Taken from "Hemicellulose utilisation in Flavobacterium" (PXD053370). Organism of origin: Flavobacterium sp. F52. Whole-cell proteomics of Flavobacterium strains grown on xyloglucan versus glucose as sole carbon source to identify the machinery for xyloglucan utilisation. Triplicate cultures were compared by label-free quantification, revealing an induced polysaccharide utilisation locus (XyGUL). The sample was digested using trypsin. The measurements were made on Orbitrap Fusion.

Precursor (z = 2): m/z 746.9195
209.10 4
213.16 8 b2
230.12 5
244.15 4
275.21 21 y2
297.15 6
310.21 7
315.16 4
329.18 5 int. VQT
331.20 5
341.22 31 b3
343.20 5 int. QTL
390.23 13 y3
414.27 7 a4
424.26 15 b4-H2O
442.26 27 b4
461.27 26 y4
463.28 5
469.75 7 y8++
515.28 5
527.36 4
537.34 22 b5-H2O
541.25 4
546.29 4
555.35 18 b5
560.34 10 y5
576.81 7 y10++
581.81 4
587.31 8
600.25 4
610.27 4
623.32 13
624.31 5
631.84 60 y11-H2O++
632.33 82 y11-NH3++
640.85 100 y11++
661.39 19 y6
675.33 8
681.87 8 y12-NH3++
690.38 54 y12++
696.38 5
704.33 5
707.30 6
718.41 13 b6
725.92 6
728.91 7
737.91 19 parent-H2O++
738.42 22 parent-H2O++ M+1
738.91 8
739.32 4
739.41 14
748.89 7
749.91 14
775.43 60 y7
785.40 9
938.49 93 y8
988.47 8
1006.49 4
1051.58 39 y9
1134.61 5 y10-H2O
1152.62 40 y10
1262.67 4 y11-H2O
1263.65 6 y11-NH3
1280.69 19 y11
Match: IVQTLYNTVADKK
Certainty: 99%
Other candidates: n/a
Modifications: none
Formula: C67H113N17O21
Calculated monoisotopic mass: 1491.8297 Da
Mass error: -3.5 ppm
Bond coverage: 11 of 12
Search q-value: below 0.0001
Observed mass: 1491.824 Da